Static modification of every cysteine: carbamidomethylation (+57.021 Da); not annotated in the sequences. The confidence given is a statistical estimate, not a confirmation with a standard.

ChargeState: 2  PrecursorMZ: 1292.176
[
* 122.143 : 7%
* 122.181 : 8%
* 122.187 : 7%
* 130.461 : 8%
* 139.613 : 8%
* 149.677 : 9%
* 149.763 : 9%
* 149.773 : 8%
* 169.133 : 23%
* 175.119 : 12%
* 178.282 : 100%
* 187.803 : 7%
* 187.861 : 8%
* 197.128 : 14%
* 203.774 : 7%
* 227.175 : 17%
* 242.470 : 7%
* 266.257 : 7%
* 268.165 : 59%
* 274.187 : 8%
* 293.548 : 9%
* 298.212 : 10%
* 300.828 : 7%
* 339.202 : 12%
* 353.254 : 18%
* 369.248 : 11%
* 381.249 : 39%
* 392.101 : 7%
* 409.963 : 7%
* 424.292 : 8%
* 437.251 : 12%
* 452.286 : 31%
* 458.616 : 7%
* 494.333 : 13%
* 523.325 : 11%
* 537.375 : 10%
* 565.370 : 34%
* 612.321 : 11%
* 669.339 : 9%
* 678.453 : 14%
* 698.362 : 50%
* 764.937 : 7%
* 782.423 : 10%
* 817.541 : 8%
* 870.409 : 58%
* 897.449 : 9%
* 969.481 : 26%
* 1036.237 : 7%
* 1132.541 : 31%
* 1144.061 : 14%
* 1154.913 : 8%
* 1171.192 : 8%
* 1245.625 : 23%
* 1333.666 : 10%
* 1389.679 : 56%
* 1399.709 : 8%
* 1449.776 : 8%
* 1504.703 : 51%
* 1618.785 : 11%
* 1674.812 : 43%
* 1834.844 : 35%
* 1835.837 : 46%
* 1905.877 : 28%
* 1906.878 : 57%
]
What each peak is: 175.119 y1, 274.187 y2, 437.251 y3, 698.362 y5, 870.409 y7, 969.481 y8, 1132.541 y9, 1245.625 y10, 1389.679 y12, 1504.703 y13, 1674.812 y15, 1834.844 y16, 1905.877 y17, 227.175 b2, 298.212 b3, 494.333 b5, 565.370 b6, 678.453 b7, 537.375 a6, 169.133 internal-PV-CO, 197.128 internal-PV, 268.165 internal-APV, 339.202 internal-APVA, 381.249 internal-LAPV, 452.286 internal-PVALA, 612.321 internal-PVALAC, 1835.837 y16 isotope, 1906.878 y17 isotope
Plausible peptides: {"LLAPVALACGIDGSLYVGDFNYVR": "90%"}
PTMs: only the fixed ones | Chemical formula: C118H183N29O34S | Monoisotopic mass: 2582.3203 Da | From protein: Teneurin-3 (TENM3, Q9P273) | Protein's organism: Homo sapiens | Neutral mass: 2582.337 Da | Order not fixed by the main ion series: P4-V5, G10-I11, G13-S14, G18-D19, F20-N21

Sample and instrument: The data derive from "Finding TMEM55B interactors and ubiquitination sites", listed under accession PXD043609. Organism: Homo sapiens. Recorded for this sample: strain: U2OS; material: cells; genotype: overexpression of TMEM55B-GFP; extract: GFP immunoprecipitation, gel bands. The proteins underwent trypsin digestion. MS instrument: Orbitrap Fusion Lumos | fragmentation: HCD.